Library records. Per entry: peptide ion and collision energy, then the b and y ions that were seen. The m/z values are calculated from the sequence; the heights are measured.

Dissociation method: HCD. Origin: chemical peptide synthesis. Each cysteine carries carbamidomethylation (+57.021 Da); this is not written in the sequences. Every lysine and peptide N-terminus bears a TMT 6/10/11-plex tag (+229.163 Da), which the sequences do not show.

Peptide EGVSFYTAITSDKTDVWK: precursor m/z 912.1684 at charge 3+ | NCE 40
(331.2154, 0.32) y3++;
(359.2128, 0.37) b1;
(376.2757, 1.00) y1;
(416.2343, 0.43) b2;
(515.3027, 0.41) b3;
(562.3550, 0.43) y2;
(602.3347, 0.56) b4;
(617.8817, 0.34) y6++;
(661.4235, 0.43) y3;
(718.9111, 0.06) y8++;
(749.4031, 0.44) b5;
(769.4349, 0.05) y9++;
(776.4504, 0.19) y4;
(1013.5141, 0.26) b7;
(1037.5409, 0.23) b15++;
(1084.5513, 0.29) b8;
(1197.6353, 0.14) b9;
(1234.7560, 0.06) y6;
(1500.7419, 0.08) b12;
(1537.8627, 0.06) y9

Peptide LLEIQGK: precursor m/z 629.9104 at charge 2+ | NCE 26
(343.2543, 1.00) b1;
(433.2972, 0.60) y2;
(456.3383, 0.60) b2;
(561.3558, 0.80) y3;
(585.3809, 1.00) b3;
(674.4398, 1.00) y4;
(698.4650, 0.80) b4;
(803.4824, 0.60) y5;
(826.5236, 0.40) b5;
(916.5665, 1.00) y6

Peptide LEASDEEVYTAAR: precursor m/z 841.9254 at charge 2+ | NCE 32
(175.1190, 0.97) y1;
(246.1561, 0.11) y2;
(317.1932, 0.14) y3;
(343.2543, 0.95) b1;
(418.2408, 0.16) y4;
(472.2969, 1.00) b2;
(543.3340, 0.37) b3;
(581.3042, 0.18) y5;
(630.3660, 0.20) b4;
(680.3726, 0.49) y6;
(745.3929, 0.97) b5;
(809.4152, 0.31) y7;
(874.4355, 0.39) b6;
(938.4578, 0.87) y8;
(1003.4781, 0.93) b7;
(1053.4847, 0.15) y9;
(1102.5465, 0.61) b8;
(1140.5167, 0.29) y10;
(1211.5538, 0.50) y11;
(1265.6099, 0.19) b9;
(1340.5964, 0.51) y12;
(1366.6576, 0.08) b10;
(1437.6947, 0.06) b11;
(1508.7318, 0.17) b12

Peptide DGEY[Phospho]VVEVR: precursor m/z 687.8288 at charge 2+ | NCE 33
(175.1190, 0.53) y1;
(274.1874, 1.00) y2;
(345.1971, 0.66) b1;
(402.2186, 0.06) b2;
(403.2299, 0.11) y3;
(502.2984, 0.03) y4;
(531.2612, 0.13) b3;
(601.3668, 0.02) y5;
(774.2909, 0.15) b4;
(844.3964, 0.07) y6;
(873.3593, 0.30) b5;
(972.4277, 0.22) b6;
(973.4390, 0.11) y7;
(1030.4604, 0.46) y8;
(1101.4703, 0.58) b7;
(1200.5387, 0.15) b8

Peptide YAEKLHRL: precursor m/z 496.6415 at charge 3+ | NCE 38
(132.1019, 0.05) y1;
(288.2030, 0.11) y2;
(393.2336, 0.18) b1;
(425.2619, 0.16) y3;
(448.3056, 0.18) y5++;
(464.2707, 0.14) b2;
(475.7892, 0.61) b4++;
(512.8269, 0.07) y6++;
(532.3312, 1.00) b5++;
(538.3460, 0.07) y4;
(548.3455, 0.27) y7++;
(593.3132, 0.16) b3;
(600.8607, 0.68) b6++

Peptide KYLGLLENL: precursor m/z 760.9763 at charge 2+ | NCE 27
(132.1019, 0.02) y1;
(246.1448, 0.13) y2;
(375.1874, 0.05) y3;
(460.8021, 0.04) b4++;
(488.2715, 0.03) y4;
(517.3442, 0.28) b5++;
(573.8862, 0.45) b6++;
(587.4281, 0.07) b1;
(601.3555, 0.01) y5;
(638.4075, 1.00) b7++;
(658.3770, 0.02) y6;
(695.4290, 0.84) b8++;
(750.4915, 0.05) b2;
(771.4611, 0.02) y7;
(863.5755, 0.06) b3;
(920.5970, 0.03) b4;
(934.5244, 0.01) y8;
(1033.6810, 0.07) b5;
(1146.7651, 0.08) b6;
(1275.8077, 0.08) b7

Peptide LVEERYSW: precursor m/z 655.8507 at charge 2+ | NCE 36
(205.0972, 0.33) y1;
(292.1292, 0.37) y2;
(343.2543, 0.67) b1;
(428.7581, 0.66) b5++;
(442.3227, 0.53) b2;
(510.2898, 0.10) b6++;
(553.8058, 0.27) b7++;
(571.3653, 1.00) b3;
(611.2936, 0.36) y4;
(700.4079, 0.62) b4;
(740.3362, 0.85) y5;
(869.3788, 0.28) y6;
(968.4472, 0.89) y7

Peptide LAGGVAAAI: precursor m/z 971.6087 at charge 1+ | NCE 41
(343.2543, 0.81) b1;
(414.2914, 0.46) b2;
(471.3128, 0.26) b3;
(528.3343, 1.00) b4;
(627.4027, 0.85) b5;
(698.4398, 0.88) b6;
(769.4769, 0.54) b7;
(840.5141, 0.16) b8

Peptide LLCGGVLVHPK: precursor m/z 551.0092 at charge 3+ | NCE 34
(237.1679, 0.03) y2++;
(305.6974, 0.19) y3++;
(343.2543, 0.02) b1;
(355.2315, 0.02) y4++;
(376.2757, 0.11) y1;
(411.7736, 0.02) y5++;
(456.3383, 0.03) b2;
(473.3285, 1.00) y2;
(589.8495, 0.08) b9++;
(610.3874, 0.12) y3;
(616.3690, 0.01) b3;
(654.8866, 0.01) y10++;
(673.3904, 0.01) b4;
(709.4558, 0.03) y4;
(730.4119, 0.12) b5;
(822.5399, 0.01) y5;
(829.4803, 0.23) b6;
(942.5644, 0.20) b7;
(1041.6328, 0.17) b8

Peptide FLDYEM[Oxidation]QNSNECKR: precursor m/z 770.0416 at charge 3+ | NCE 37
(175.1190, 0.20) y1;
(266.6920, 0.03) y2++;
(346.7074, 0.16) y3++;
(377.2386, 0.32) b1;
(411.2287, 0.03) y4++;
(468.2502, 0.09) y5++;
(490.3227, 0.17) b2;
(511.7662, 0.06) y6++;
(532.3768, 0.02) y2;
(568.7876, 0.05) y7++;
(605.3496, 0.90) b3;
(632.8169, 0.14) y8++;
(692.4075, 0.06) y3;
(706.3346, 0.03) y9++;
(768.4130, 0.26) b4;
(852.3876, 0.09) y11++;
(897.4556, 0.46) b5;
(909.9011, 0.02) y12++;
(935.4930, 0.11) y5;
(966.4431, 0.05) y13++;
(1022.5250, 0.11) y6;
(1044.4910, 1.00) b6;
(1067.5029, 0.04) b13++;
(1136.5680, 0.11) y7;
(1172.5496, 0.02) b7;
(1264.6266, 0.06) y8

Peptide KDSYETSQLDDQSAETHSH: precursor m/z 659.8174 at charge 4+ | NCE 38
(156.0768, 0.36) y1;
(241.1113, 0.01) y4++;
(243.1088, 0.25) y2;
(341.1512, 0.03) y6++;
(351.7312, 0.23) b2++;
(380.1677, 0.20) y3;
(384.6672, 0.04) y7++;
(395.2472, 0.10) b3++;
(476.7788, 0.30) b4++;
(481.2154, 0.25) y4;
(541.3001, 0.87) b5++;
(587.4281, 0.02) b1;
(591.8240, 0.74) b6++;
(610.2579, 0.14) y5;
(635.3400, 0.66) b7++;
(681.2951, 0.23) y6;
(699.3693, 1.00) b8++;
(702.4550, 0.04) b2;
(755.9113, 0.12) b9++;
(768.3271, 0.34) y7;
(813.4248, 0.28) b10++;
(870.9382, 0.24) b11++;
(896.3857, 0.04) y8;
(934.9675, 0.03) b12++;
(952.5504, 0.02) b4;
(1011.4126, 0.07) y9;
(1081.5930, 0.04) b5;
(1126.4396, 0.09) y10;
(1239.5237, 0.02) y11;
(1269.6727, 0.03) b7

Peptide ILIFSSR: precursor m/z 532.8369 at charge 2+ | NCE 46
(175.1190, 0.55) y1;
(262.1510, 0.11) y2;
(343.2543, 0.64) b1;
(349.1830, 0.10) y3;
(456.3383, 1.00) b2;
(496.2514, 0.13) y4;
(569.4224, 0.52) b3;
(609.3355, 0.10) y5;
(716.4908, 0.09) b4;
(722.4196, 0.16) y6;
(803.5228, 0.02) b5

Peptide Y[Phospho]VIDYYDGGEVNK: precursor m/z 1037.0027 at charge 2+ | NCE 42
(376.2757, 0.38) y1;
(473.1999, 1.00) b1;
(490.3187, 0.31) y2;
(572.2683, 0.43) b2;
(589.3871, 0.14) y3;
(685.3524, 0.16) b3;
(718.4297, 0.02) y4;
(775.4511, 0.03) y5;
(800.3793, 0.59) b4;
(832.4726, 0.22) y6;
(947.4995, 0.06) y7;
(963.4426, 0.07) b5;
(1110.5629, 0.06) y8;
(1126.5060, 0.03) b6;
(1241.5328, 0.05) b7;
(1273.6262, 0.04) y9